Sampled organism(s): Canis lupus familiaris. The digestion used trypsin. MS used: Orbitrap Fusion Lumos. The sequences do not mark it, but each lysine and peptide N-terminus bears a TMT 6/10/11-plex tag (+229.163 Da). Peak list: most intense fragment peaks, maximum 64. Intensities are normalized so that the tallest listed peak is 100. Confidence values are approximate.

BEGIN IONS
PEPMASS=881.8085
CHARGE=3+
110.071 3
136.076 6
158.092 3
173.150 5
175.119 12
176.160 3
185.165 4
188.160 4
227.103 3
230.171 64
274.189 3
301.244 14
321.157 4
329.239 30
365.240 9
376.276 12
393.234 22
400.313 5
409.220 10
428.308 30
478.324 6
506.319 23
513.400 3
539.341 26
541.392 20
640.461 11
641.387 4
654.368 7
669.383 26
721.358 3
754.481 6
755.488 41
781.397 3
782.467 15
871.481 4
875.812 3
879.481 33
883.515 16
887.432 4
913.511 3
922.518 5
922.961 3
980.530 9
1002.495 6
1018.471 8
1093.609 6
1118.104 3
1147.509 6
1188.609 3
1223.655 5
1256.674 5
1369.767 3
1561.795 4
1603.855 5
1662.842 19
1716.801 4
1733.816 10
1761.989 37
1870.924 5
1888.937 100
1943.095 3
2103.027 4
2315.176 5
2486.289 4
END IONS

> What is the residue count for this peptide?
Number of residues: 19.

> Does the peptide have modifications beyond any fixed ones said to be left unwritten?
None.

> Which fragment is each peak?
175.119 y1
409.220 y3
887.432 y7
1018.471 y8
1147.509 y9
1561.795 y11
781.397 y11++
1662.842 y12
1888.937 y14
2103.027 y16
2315.176 y18
329.239 b1
428.308 b2
541.392 b3
640.461 b4
755.488 b5
922.518 b13++
1943.095 b14
1118.104 b16++
158.092 y1-NH3
321.157 y2-NH3
1870.924 y14-H2O
913.511 b13-H2O++
301.244 a1
400.313 a2
513.400 a3
875.812 prec-H2O+++
227.103 int(PE)
136.076 imm(Y)
230.171 tag ion

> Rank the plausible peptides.
VVIVDPETGKEMSVYEAYR 99%

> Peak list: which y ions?
y1, y3, y7, y8, y9, y11, y12, y14, y16 and y18.

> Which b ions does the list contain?
b1, b2, b3, b4, b5, b13, b14 and b16.